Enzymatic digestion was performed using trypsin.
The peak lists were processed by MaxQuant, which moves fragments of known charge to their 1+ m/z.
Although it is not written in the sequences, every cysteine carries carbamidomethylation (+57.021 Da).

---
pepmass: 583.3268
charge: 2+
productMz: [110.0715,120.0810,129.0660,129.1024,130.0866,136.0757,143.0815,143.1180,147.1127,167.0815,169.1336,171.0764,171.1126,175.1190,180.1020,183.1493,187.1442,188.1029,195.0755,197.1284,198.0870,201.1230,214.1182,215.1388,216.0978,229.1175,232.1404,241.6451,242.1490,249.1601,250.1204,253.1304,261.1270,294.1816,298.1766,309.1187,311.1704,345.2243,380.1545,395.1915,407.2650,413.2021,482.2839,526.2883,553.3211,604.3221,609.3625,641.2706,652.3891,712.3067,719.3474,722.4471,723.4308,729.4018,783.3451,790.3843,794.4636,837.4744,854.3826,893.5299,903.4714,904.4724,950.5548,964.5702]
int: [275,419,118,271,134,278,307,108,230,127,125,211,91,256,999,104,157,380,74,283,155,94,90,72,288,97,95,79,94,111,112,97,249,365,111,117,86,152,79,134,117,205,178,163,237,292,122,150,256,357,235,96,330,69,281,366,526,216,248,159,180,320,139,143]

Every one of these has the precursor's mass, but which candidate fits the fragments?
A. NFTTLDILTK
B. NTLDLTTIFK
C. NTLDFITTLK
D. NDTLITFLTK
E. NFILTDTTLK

Result: B, NTLDLTTIFK. Matched b and y ions per candidate: 1 for A, 8 for B, 5 for C, 3 for D and 1 for E.

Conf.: confident, 99%
Peak assignments:
| m/z | ion |
|---|---|
| 120.0810 | F immonium |
| 129.1024 | y1-H2O |
| 130.0866 | y1-NH3 |
| 147.1127 | y1 |
| 188.1029 | a2 |
| 198.0870 | b2-H2O |
| 216.0978 | b2 |
| 294.1816 | y2 |
| 311.1704 | b3-H2O |
| 407.2650 | y3 |
| 609.3625 | y5 |
| 722.4471 | y6 |
| 837.4744 | y7 |
| 950.5548 | y8 |